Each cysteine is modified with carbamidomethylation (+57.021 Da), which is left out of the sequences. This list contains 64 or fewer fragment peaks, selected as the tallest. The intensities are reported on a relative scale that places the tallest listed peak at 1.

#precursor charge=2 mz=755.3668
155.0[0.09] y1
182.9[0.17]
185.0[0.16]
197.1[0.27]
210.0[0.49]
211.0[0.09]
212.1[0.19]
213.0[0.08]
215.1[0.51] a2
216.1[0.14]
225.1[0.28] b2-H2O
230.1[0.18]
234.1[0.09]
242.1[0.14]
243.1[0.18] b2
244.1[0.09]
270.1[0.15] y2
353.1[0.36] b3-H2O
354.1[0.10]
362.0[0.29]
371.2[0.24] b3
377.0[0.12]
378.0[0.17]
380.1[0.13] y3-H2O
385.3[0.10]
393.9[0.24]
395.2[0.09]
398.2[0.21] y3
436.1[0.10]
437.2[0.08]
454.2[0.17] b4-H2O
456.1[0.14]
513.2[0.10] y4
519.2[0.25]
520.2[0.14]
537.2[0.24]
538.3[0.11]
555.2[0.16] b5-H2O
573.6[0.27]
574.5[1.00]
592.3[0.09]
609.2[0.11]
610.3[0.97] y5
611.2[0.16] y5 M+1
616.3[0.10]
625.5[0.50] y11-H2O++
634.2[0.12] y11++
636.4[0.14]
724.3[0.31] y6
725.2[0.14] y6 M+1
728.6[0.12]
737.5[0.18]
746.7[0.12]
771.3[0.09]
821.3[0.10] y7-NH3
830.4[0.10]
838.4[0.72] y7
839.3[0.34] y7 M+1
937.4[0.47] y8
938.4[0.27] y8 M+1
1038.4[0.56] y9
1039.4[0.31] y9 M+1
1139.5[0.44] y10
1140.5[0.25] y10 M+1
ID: ELQTTVNNPDQDK[Label:13C(6)15N(2)]
Certainty: 0.99
Molecular formula: C55[13C]6H100N16[15N]2O26
Monoisotopic mass: 1508.7198 Da
Precursor error: -0.5 ppm
Intensity explained: 56%
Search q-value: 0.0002
Protein match: Coatomer subunit beta (SEC26, P41810)
Taxon: Saccharomyces cerevisiae
Precursor neutral mass: 1508.719 Da
Residues whose order the peaks leave open: E1-L2

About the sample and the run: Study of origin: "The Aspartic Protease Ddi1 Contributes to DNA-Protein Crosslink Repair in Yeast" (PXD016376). Species sampled: Saccharomyces cerevisiae. Recorded for this sample: material: chromatin fraction. Protein digestion was performed with trypsin. Recorded with HCD fragmentation (instrument: Orbitrap Fusion). The fragment scans are low resolution (about ±0.5 m/z).